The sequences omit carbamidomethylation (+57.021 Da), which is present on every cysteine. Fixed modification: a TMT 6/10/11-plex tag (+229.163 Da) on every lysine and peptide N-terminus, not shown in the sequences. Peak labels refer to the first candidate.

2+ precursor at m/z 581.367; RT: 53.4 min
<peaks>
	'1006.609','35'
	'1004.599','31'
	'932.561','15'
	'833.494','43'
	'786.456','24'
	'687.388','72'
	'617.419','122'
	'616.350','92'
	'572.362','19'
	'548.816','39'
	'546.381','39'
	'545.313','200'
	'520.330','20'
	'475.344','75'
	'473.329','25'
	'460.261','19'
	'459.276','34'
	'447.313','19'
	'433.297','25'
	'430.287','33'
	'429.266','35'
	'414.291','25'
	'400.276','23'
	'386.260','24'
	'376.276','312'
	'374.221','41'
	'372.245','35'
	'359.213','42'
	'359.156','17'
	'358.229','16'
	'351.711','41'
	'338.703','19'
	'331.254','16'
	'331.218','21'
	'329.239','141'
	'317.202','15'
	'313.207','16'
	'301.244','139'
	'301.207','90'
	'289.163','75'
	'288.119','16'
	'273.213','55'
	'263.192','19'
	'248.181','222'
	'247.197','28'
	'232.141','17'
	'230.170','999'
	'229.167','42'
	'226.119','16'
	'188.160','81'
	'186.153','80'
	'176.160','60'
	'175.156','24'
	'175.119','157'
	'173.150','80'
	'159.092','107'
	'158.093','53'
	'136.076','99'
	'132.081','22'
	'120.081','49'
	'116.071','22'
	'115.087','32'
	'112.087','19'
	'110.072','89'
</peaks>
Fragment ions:
- 376.276: y(1)
- 475.344: y(2)
- 546.381: y(3)
- 617.419: y(4)
- 833.494: y(6)
- 329.239: b(1)
- 430.287: b(2)
- 545.313: b(3)
- 616.350: b(4)
- 687.388: b(5)
- 786.456: b(6)
- 301.244: a(1)
- 572.362: precursor-H2O++
- 288.119: internal TDA
- 359.156: internal TDAA
- 230.170: cleaved tag
First choice: VTDAAVK [very strong]
Backbone bonds with an ion: 6 of 6
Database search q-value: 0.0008
Taxon: Emiliania huxleyi

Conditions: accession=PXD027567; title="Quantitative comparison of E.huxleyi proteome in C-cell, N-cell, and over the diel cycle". The origin of the sample is Emiliania huxleyi. Proteolytic enzyme: trypsin. Instrument: Q Exactive HF, HCD.